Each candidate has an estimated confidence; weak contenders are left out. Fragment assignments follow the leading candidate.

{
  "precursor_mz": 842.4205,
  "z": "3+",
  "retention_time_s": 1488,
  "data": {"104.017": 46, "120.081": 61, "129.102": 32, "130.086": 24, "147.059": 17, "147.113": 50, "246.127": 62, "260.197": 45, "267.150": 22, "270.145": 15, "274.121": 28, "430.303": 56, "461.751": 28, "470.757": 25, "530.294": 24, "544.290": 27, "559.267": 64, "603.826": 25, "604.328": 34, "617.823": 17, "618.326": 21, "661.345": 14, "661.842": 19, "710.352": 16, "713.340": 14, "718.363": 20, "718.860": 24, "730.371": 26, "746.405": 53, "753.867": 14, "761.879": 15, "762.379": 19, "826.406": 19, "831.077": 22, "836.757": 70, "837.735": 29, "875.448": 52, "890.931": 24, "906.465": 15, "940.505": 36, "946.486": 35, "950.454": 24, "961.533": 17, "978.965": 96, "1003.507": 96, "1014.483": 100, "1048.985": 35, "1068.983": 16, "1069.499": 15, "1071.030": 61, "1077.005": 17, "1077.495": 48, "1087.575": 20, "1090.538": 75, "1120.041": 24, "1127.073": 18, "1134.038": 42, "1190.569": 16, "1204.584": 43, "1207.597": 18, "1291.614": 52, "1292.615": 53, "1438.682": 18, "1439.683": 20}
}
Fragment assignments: imm(F) (120.081); y1-H2O (129.102); y1-NH3 (130.086); a1 (147.059); y1 (147.113); a2 (246.127); y2 (260.197); b2 (274.121); y4 (430.303); b8-H2O^2 (461.751); b8^2 (470.757); b9^2 (544.290); b4 (559.267); b10^2 (617.823); b10^2 13C (618.326); b11^2 (661.345); b11^2 13C (661.842); b6 (713.340); b12^2 (718.363); b12^2 13C (718.860); y7 (746.405); b13^2 (761.879); b13^2 13C (762.379); y8 (875.448); b8 (940.505); y9 (946.486); y10 (1003.507); b9 (1087.575); y11 (1090.538); y12 (1204.584); y13 (1291.614); y13 13C (1292.615); y14 (1438.682); y14 13C (1439.683)
Possible sequences:
* C[+71.0371]VERPGKVFFSNSGAESNDGLIK, 0.70

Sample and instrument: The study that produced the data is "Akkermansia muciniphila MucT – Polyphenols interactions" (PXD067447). The sample was sourced from Akkermansia muciniphila ATCC BAA-835. Sample details: strain: MucT (ATCC BAA-835); material: cells; medium: basal medium; treatment: vehicle control; time: 12 h. The digest was prepared with trypsin. How were the spectra acquired? On Orbitrap Exploris 480, using HCD.